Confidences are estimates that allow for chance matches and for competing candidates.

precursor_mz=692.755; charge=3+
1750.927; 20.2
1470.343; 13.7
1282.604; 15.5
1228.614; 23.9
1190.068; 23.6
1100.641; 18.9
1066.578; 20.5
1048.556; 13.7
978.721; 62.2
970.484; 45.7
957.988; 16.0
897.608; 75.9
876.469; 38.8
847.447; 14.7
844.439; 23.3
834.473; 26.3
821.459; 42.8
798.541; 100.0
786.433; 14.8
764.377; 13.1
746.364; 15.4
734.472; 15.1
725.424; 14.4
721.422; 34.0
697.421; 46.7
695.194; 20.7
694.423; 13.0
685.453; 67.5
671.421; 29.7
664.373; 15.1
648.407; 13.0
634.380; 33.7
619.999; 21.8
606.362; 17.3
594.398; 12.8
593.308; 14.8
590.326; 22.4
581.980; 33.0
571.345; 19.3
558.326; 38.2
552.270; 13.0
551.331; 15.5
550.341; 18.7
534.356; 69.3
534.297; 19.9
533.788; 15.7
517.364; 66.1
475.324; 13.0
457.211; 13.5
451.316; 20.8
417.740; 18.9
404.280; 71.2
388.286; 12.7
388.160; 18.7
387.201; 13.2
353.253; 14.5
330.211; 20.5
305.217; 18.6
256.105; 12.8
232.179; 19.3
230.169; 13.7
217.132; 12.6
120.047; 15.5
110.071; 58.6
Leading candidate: [TMTpro]-VLPALVIPAHYM[Oxidation]K[TMTpro]
How sure: 99%
Modified residues: a TMTpro tag on the N-terminus, oxidation on M12 and a TMTpro tag on K13; Elemental formula: C86[13C]14H164N18[15N]4O22S; Intensity explained: 41%; Bond coverage: 7 of 12; Protein match: Protein FAM171A1 (FAM171A1, Q5VUB5); Species: Homo sapiens
What each peak is: 798.541 (b5), 897.608 (b6), 404.280 (b1), 534.356 (y2-CH4SO), 685.453 (b4), 517.364 (b2), 110.071 (H immonium), 697.421 (y3-CH4SO), 558.326 (y12^3+), 671.421 (precursor-CH4SO^3+), 834.473 (y4-CH4SO), 590.326 (y7^2+), 451.316 (y1), 533.788 (y6^2+)

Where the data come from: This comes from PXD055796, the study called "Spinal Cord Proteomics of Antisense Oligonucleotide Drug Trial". Origin (species): Homo sapiens. Experimental condition: run type: fraction series; material: spinal cord tissue; extract: high-pH reversed-phase peptide fraction; fraction: 60. Cleavage enzyme: trypsin. Acquisition details: instrument Orbitrap Astral, fragmentation HCD.